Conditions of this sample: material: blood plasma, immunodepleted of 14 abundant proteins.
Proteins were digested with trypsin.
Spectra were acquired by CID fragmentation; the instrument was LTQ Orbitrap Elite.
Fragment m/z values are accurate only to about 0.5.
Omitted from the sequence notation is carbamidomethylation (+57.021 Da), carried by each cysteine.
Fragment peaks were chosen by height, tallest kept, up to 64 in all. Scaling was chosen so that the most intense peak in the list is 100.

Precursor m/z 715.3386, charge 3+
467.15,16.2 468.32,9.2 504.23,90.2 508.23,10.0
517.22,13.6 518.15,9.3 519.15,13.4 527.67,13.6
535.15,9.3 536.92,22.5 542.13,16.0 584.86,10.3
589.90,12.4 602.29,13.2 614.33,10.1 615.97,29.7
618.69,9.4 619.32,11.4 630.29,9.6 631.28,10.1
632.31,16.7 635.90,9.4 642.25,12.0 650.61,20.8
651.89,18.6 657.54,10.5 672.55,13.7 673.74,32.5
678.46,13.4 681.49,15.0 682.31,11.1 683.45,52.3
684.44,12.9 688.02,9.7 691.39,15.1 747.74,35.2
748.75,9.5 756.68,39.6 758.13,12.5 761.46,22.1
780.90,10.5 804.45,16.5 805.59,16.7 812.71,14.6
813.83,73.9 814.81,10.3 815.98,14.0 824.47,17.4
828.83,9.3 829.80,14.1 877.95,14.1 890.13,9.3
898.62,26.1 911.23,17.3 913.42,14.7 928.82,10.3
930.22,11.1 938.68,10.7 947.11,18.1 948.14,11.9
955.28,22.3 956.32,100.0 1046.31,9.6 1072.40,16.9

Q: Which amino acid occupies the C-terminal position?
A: Arginine (R)

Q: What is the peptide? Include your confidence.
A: {"RAGGQCPACGGPTLELESQR": "99%"}

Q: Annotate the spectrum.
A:
813.83	b(16)^2+
683.45	b(14)-18^2+
756.68	b(15)^2+
747.74	b(15)-18^2+
673.74	y(12)^2+
536.92	b(11)^2+ or y(9)^2+
761.46	y(6)
1072.40	b(11) or y(9)
632.31	y(5)
877.95	b(17)^2+
519.15	y(4)
758.13	y(14)^2+
508.23	b(10)^2+
630.29	b(6)
635.90	b(13)^2+